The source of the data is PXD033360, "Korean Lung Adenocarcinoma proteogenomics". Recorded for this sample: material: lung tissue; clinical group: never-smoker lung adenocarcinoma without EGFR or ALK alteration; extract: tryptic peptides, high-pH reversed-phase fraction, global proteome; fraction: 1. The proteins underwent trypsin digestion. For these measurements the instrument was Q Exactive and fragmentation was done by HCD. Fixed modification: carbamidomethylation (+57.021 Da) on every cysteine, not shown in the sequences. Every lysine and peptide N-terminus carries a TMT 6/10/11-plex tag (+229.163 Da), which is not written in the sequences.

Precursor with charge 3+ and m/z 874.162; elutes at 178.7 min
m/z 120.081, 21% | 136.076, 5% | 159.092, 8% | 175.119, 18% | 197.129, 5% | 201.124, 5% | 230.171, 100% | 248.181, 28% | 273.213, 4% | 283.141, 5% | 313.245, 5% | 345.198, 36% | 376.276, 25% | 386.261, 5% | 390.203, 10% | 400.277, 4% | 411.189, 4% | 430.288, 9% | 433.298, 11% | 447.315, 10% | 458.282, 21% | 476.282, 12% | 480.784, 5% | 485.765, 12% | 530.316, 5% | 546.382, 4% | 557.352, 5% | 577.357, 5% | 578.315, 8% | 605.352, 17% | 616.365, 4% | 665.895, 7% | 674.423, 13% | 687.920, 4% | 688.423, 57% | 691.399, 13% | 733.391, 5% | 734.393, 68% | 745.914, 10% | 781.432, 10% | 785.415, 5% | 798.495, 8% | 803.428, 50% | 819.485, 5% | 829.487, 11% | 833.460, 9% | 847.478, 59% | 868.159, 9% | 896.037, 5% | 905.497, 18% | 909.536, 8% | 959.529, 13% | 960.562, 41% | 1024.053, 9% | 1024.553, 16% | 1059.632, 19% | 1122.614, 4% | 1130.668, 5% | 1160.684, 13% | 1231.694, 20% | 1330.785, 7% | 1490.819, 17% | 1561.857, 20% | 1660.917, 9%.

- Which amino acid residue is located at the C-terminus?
  Arginine, written R.

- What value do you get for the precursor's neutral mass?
  The expression (m/z − 1.00728) × 3 evaluates to 2619.464 Da.

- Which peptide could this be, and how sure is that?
    DLFELLVACVAKPTETISR (99%)

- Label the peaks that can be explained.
  y1	175.119
y4	476.282
y7	803.428
y8	1160.684
y9++	616.365
y10	1330.785
y10++	665.895
y11	1490.819
y11++	745.914
y12	1561.857
y12++	781.432
y13	1660.917
b1	345.198
b2	458.282
b3	605.352
b4	734.393
b5	847.478
b6	960.562
b7	1059.632
b8	1130.668
b12++	909.536
y7-H2O	785.415
a2	430.288
a3	577.357
a5	819.485
parent-H2O+++	868.159
int. IS	201.124
int. LFE	390.203
imm(F)	120.081
tag ion	230.171

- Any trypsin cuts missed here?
  Zero.